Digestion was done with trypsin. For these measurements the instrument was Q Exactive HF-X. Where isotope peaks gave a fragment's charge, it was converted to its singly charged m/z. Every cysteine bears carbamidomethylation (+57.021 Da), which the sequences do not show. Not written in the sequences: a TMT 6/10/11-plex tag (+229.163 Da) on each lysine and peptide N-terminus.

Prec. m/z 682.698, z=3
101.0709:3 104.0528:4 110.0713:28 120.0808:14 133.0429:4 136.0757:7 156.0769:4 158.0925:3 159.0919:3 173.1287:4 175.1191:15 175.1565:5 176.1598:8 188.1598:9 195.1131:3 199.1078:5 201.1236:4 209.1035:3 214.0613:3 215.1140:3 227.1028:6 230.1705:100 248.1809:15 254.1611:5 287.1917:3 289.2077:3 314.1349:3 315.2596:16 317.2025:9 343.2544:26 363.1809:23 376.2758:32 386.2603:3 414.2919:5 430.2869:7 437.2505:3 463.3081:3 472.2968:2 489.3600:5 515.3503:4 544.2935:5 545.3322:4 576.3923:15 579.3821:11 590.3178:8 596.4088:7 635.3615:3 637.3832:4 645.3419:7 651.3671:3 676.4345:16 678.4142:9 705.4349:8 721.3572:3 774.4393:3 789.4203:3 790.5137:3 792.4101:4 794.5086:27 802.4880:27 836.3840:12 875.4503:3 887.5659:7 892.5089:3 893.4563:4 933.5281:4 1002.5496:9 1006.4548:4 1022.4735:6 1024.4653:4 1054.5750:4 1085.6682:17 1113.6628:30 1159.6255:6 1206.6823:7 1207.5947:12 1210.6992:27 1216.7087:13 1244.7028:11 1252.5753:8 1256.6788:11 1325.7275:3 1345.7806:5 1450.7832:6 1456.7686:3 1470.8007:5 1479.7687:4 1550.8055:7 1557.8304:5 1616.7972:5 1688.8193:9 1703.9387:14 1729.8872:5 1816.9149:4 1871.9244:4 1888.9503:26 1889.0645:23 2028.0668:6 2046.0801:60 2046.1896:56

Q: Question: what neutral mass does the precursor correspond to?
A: With 1.00728 as the proton mass, (m/z − 1.00728) × 3 = 2045.072 Da.

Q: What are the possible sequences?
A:
  SLCMDTSLDVYRK	0.99

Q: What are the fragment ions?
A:
M immonium 104.0528
C(cam) immonium 133.0429
Y immonium 136.0757
intact tag 230.1705
a1 289.2077
b1 317.2025
y1 376.2758
b2 430.2869
y2-NH3 515.3503
b3 590.3178
y3-NH3 678.4142
b4 721.3572
y4 794.5086
b5 836.3840
y5-NH3 892.5089
b7-H2O 1006.4548
b7 1024.4653
y8 1210.6992
b9 1252.5753
y9 1325.7275
y10 1456.7686
y11 1616.7972
y12 1729.8872
precursor 2046.0801

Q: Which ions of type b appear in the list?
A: b1, b2, b3, b4, b5, b7 and b9.